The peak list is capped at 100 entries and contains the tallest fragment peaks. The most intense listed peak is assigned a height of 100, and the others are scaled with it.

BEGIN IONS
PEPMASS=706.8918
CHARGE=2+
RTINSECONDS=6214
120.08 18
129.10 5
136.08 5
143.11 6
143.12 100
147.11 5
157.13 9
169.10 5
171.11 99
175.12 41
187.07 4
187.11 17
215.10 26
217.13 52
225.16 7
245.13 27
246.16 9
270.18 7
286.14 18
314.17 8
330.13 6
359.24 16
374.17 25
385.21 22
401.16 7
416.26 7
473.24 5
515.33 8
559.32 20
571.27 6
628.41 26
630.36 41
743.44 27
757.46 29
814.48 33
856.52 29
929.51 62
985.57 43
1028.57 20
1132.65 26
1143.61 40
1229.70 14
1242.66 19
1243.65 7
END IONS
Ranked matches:
1. AVVDVDALAAEIAR [0.99]
Modified residues: none
Precursor error: +1.4 ppm
Explained intensity: 64%
Cleavages seen: 11 of 13
Assigned peaks: 143.12: a2, 171.11: b2, 929.51: y9, 630.36: y6, 175.12: y1, 1143.61: y11, 814.48: y8, 743.44: y7, 215.10: int. VD, 385.21: b4, 559.32: y5, 1028.57: y10, 1242.66: y12, 286.14: int. VDA, 187.11: int. VD-CO, 359.24: y3, 246.16: y2, 314.17: int. VVD, 401.16: int. DVDA, 270.18: b3, 330.13: int. DVD, 187.07: int. DA
Probably co-isolated: LAPFEVEIVAVAR (2+, m/z 707.41): 416.26: y4, 515.33: y5, 628.41: y6, 757.46: y7, 856.52: y8, 985.57: y9

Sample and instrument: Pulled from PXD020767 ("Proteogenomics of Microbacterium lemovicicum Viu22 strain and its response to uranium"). The sample comes from Microbacterium sp. LEw-1055. Sample details: strain: Viu22. Protein cleavage by trypsin. The mass spectrometer used for acquisition was Q Exactive HF.